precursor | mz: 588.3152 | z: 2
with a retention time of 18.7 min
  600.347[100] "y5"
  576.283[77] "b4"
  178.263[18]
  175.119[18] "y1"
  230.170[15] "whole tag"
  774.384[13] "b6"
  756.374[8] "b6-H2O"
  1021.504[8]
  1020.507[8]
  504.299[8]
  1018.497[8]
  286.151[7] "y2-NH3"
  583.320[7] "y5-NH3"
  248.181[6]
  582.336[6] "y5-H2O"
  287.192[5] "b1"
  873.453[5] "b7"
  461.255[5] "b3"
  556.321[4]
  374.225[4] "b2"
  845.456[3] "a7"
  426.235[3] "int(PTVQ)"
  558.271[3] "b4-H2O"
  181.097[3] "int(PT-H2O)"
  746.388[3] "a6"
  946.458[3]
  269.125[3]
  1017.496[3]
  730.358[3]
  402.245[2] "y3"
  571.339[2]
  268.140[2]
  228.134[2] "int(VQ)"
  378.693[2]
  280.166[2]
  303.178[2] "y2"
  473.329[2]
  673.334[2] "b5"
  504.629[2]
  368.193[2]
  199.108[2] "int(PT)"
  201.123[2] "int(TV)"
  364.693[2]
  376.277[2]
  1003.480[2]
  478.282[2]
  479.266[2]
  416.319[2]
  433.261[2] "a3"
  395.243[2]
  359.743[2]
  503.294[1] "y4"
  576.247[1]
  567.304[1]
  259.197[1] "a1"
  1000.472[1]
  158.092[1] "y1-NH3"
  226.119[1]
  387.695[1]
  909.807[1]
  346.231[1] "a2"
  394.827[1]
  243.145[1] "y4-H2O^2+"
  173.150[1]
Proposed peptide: (tmt)-GSSDPTVQR
Certainty: 99%
Modifications: a TMT 6/10/11-plex tag on the N-terminus | Precursor mass error: +1.1 ppm | Intensity explained: 74% | From protein: Protein CLEC16A isoform X1 (Clec16a, A0A9J7GAQ0) | Position in protein: 871-879 | Observed mass: 1174.616 Da

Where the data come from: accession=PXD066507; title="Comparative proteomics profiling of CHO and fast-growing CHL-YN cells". The sample originates from Cricetulus griseus. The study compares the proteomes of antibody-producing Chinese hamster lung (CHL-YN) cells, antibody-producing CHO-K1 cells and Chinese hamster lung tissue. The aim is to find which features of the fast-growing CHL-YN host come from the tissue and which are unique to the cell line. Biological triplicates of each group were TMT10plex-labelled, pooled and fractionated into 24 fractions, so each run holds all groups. RIPA lysis, DTT/iodoacetamide, SP3 cleanup, on-bead trypsin digestion, TMT10plex labelling, pooling, basic reversed-phase fractionation into 24 fractions; nanoLC C18 90 min gradient, Orbitrap Fusion Lumos, data-dependent top-15 HCD MS2. Recorded for this sample: tmt channels: CHO-K1-IgG cells, CHL-YN-IgG cells, lung tissue (triplicates); fraction: 12. Digested with trypsin. Instrument: Orbitrap Fusion Lumos, HCD.